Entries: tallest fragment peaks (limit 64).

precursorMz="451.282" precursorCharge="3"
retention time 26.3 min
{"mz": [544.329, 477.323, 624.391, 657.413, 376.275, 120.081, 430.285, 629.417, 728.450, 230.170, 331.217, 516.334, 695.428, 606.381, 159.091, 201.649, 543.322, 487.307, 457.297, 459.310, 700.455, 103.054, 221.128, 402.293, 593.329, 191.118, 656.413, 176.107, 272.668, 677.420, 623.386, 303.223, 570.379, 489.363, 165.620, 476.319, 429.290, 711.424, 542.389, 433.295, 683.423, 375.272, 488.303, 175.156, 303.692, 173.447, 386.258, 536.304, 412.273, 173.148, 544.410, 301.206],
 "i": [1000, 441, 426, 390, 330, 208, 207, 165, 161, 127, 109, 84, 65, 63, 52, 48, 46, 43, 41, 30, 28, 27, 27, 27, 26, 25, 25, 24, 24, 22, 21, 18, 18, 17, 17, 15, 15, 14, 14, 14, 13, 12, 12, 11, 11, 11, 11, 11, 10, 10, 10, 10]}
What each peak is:
376.275,y1 +K[TMT6plex]
477.323,y2 +T
624.391,y3 +F
695.428,y4 +A
331.217,b1 +[TMT6plex]-T
430.285,b2 +V
544.329,b3 +N
657.413,b4 +L
728.450,b5 +A
459.310,y2-H2O
606.381,y3-H2O
303.692,y3-H2O^2
677.420,y4-H2O
412.273,b2-H2O
711.424,b5-NH3
303.223,a1
402.293,a2
516.334,a3
629.417,a4
700.455,a5
120.081,imm. F
230.170,cleaved tag
Ranking:
* [TMT6plex]-TVNLAFTK[TMT6plex] (high, 99%)
Modified residues: a TMT 6/10/11-plex tag on the N-terminus and a TMT 6/10/11-plex tag on K8; Elemental formula: C57[13C]8H108N12[15N]2O16; Calculated monoisotopic mass: 1350.8277 Da; Share of listed intensity explained: 86%; Bonds covered: 7 of 7; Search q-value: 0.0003; Precursor neutral mass: 1350.824 Da; Order taken from the database: none

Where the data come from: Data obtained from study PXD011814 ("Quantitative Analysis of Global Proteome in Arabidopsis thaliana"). Species sampled: Arabidopsis thaliana. Recorded for this sample: material: seedling. Protease used: trypsin. The instrument was Q Exactive, and the fragmentation method was HCD.